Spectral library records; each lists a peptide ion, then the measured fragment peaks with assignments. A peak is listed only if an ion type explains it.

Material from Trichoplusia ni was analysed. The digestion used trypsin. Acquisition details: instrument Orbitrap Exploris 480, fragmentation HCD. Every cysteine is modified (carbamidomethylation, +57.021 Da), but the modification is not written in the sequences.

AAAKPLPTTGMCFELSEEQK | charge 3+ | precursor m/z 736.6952
120.082 61 immonium F
129.103 80 y1-18
130.087 13 y1-17
133.044 53 immonium C(cam)
143.083 28 b2
147.114 18 y1
200.140 26 int AK
211.146 12 int PL
214.120 11 b3
217.084 10 int SE
249.125 11 int FE-28
257.163 12 y2-18
258.111 10 int EQ
258.147 28 y2-17
275.173 33 y2
277.120 19 int FE
280.113 34 int CF-28
292.081 7 int MC
308.108 18 int CF
325.208 11 b7^2
339.242 10 int KPL
342.215 11 b4
346.127 12 int SEE
386.206 26 y3-18
404.215 24 y3
410.280 9 int AKPL
417.251 14 b9-18^2
437.152 26 int CFE
445.760 35 b10-18^2
454.767 12 b10^2
488.223 7 int PTTGM
515.250 9 y4-18
533.261 25 y4
552.354 61 b6
585.264 7 y9^2
602.282 7 y5-18
620.293 100 y5
715.365 7 y6-18
732.448 11 b8-18
733.378 96 y6
750.456 20 b8
844.412 13 y7-18
851.504 15 b9
862.420 75 y7
908.525 72 b10
1009.490 86 y8
1039.567 33 b11
1151.514 6 y9-18
1152.503 14 y9-17
1169.519 63 y9
1199.599 8 b12
1357.589 12 y11
Probability correct: 99%

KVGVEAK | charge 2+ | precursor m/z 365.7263
129.103 100 y1-18
130.087 14 y1-17
147.114 21 y1
157.098 11 int VG
200.141 5 y2-18
200.177 4 a2
201.089 1 int EA
201.125 3 y2-17
210.162 2 b2-18
211.145 6 b2-17
218.151 37 y2
228.172 3 b2
229.120 2 int VE
256.168 4 int VGV
268.167 2 b3-17
286.141 13 int GVE
329.184 11 y3-18
347.194 10 y3
357.179 10 int GVEA
357.216 15 precursor-17^2
384.263 2 b4
385.210 5 int VGVE
446.263 3 y4
485.275 2 y5-18
485.315 2 a5
496.281 3 b5-17
503.285 59 y5
513.307 4 b5
556.349 2 a6
584.344 3 b6
602.355 54 y6
Probability correct: 99%

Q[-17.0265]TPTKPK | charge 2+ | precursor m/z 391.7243
129.103 39 y1-18
130.087 4 y1-17
147.114 10 y1
171.114 10 int TP-28
185.093 32 a2
195.078 1 b2-18
199.109 9 int TP
213.088 12 b2
226.156 14 y2-18
230.151 7 int TK
244.167 44 y2
276.681 25 y5-18^2
285.686 100 y5^2
292.132 2 b3-18
327.205 18 y6-18^2
336.212 1 y6^2
354.253 2 y3-18
372.263 15 y3
382.721 6 precursor-18^2
411.191 1 b4
424.260 1 int PTKP
455.300 7 y4-18
473.311 29 y4
521.276 2 b5-18
552.356 3 y5-18
570.365 38 y5
636.340 2 b6
Probability correct: 90%